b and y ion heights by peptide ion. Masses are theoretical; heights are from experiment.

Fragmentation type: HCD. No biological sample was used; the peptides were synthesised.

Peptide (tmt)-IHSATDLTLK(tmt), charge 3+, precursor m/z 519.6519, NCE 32
  240.660	7 <b2^2+>
  245.184	1 <y2^2+>
  284.176	15 <b3^2+>
  295.707	1 <y3^2+>
  319.695	13 <b4^2+>
  343.254	5 <b1>
  370.219	8 <b5^2+>
  376.276	44 <y1>
  427.732	100 <b6^2+>
  480.313	12 <b2>
  484.274	9 <b7^2+>
  489.360	48 <y2>
  534.798	5 <b8^2+>
  567.345	5 <b3>
  590.407	48 <y3>
  638.382	7 <b4>
  703.492	10 <y4>
  739.430	3 <b5>
  818.518	8 <y5>
  854.457	18 <b6>
  919.566	5 <y6>
  967.541	3 <b7>

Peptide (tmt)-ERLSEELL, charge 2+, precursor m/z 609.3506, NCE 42
  132.102	22 <y1>
  245.186	12 <y2>
  359.213	10 <b1>
  422.740	43 <b5^2+>
  487.261	100 <b6^2+>
  515.314	6 <b2>
  543.803	11 <b7^2+>
  715.430	4 <b4>
  844.473	17 <b5>
  859.488	6 <y7>
  973.515	27 <b6>

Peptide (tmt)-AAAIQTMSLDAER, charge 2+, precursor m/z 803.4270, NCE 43
  175.119	72 <y1>
  301.207	57 <b1>
  304.162	7 <y2>
  372.244	65 <b2>
  375.199	100 <y3>
  443.282	92 <b3>
  490.226	8 <y4>
  556.366	47 <b4>
  603.310	4 <y5>
  684.424	28 <b5>
  690.342	7 <y6>
  785.472	15 <b6>
  821.382	6 <y7>
  916.512	4 <b7>
  922.430	6 <y8>
  1003.544	3 <b8>
  1050.488	6 <y9>
  1163.573	3 <y10>
  1234.610	5 <y11>
  1305.647	5 <y12>
  1431.735	3 <b12>

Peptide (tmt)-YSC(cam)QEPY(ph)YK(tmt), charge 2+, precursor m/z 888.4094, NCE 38
  376.276	43 <y1>
  393.234	47 <b1>
  440.214	7 <y4^2+>
  480.266	23 <b2>
  539.339	25 <y2>
  640.296	21 <b3>
  768.355	32 <b4>
  782.369	6 <y3>
  879.422	100 <y4>
  897.397	71 <b5>
  994.450	4 <b6>
  1237.480	4 <b7>
  1296.553	3 <y7>
  1383.585	7 <y8>
  1400.543	4 <b8>

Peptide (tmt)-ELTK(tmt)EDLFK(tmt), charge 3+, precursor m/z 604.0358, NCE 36
  359.213	13 <b1>
  376.276	12 <y1>
  465.805	6 <b4^2+>
  472.297	6 <b2>
  523.344	10 <y2>
  530.326	10 <b5^2+>
  573.345	3 <b3>
  587.840	100 <b6^2+>
  619.381	4 <y6^2+>
  636.428	35 <y3>
  644.382	10 <b7^2+>
  669.905	10 <y7^2+>
  717.916	11 <b8^2+>
  726.447	21 <y8^2+>
  751.455	6 <y4>
  880.498	5 <y5>
  1174.672	2 <b6>

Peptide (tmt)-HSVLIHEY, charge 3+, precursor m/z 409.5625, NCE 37
  182.081	30 <y1>
  184.118	38 <b1^2+>
  227.634	19 <b2^2+>
  277.168	11 <b3^2+>
  311.124	2 <y2>
  333.710	12 <b4^2+>
  367.229	97 <b1>
  448.183	44 <y3>
  454.261	81 <b2>
  553.330	84 <b3>
  561.267	8 <y4>
  666.414	100 <b4>
  674.351	5 <y5>
  779.498	21 <b5>

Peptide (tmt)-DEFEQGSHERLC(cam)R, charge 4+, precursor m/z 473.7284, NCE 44
  168.078	3 <y2^2+>
  175.119	22 <y1>
  290.817	2 <y6^3+>
  302.671	4 <y4^2+>
  335.150	8 <y2>
  345.197	90 <b1>
  367.192	5 <y5^2+>
  435.722	4 <y6^2+>
  448.234	13 <y3>
  474.240	100 <b2>
  479.238	2 <y7^2+>
  507.749	9 <y8^2+>
  571.778	2 <y9^2+>
  621.308	21 <b3>
  636.299	1 <y10^2+>
  750.351	5 <b4>
  774.355	1 <y12^2+>

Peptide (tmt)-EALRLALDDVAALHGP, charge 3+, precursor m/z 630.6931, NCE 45
  116.071	8 <y1>
  173.092	12 <y2>
  310.151	7 <y3>
  350.221	4 <b4^2+>
  359.213	3 <b1>
  406.763	1 <b5^2+>
  430.250	3 <b2>
  442.282	2 <b6^2+>
  498.824	2 <b7^2+>
  543.334	4 <b3>
  556.337	20 <b8^2+>
  613.851	100 <b9^2+>
  663.385	22 <b10^2+>
  664.378	4 <y7>
  698.904	30 <b11^2+>
  734.422	8 <b12^2+>
  1111.667	2 <b8>
  1226.694	6 <b9>
  1325.763	1 <b10>
  1396.800	2 <b11>

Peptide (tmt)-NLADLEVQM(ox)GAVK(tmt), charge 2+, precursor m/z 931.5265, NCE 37
  344.213	46 <b1>
  376.276	62 <y1>
  457.297	35 <b2>
  475.344	21 <y2>
  528.334	26 <b3>
  546.381	11 <y3>
  603.403	28 <y4>
  643.361	100 <b4>
  750.438	4 <y5>
  756.445	28 <b5>
  878.497	5 <y6>
  885.488	65 <b6>
  977.565	3 <y7>
  984.556	34 <b7>
  1106.608	2 <y8>
  1112.615	18 <b8>
  1219.692	2 <y9>
  1316.672	1 <b10>
  1334.719	1 <y10>
  1387.709	2 <b11>
  1405.756	2 <y11>
  1486.777	1 <b12>

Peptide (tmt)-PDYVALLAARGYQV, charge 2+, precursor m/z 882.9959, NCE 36
  118.086	3 <y1>
  246.145	5 <y2>
  442.250	100 <b2>
  605.313	35 <b3>
  650.385	10 <b10^2+>
  704.382	20 <b4>
  760.427	4 <b12^2+>
  764.405	7 <y7>
  775.419	29 <b5>
  877.489	9 <y8>
  888.503	31 <b6>
  990.573	9 <y9>
  1001.587	15 <b7>
  1061.610	23 <y10>
  1072.624	11 <b8>
  1143.661	6 <b9>
  1160.679	11 <y11>
  1323.742	37 <y12>

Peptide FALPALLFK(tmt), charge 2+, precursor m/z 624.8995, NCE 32
  219.113	51 <b2>
  332.197	6 <b3>
  376.276	46 <y1>
  429.250	4 <b4>
  459.305	51 <y6^2+>
  500.287	12 <b5>
  515.847	9 <y7^2+>
  523.344	100 <y2>
  613.371	6 <b6>
  636.428	77 <y3>
  749.512	37 <y4>
  820.549	21 <y5>
  917.602	71 <y6>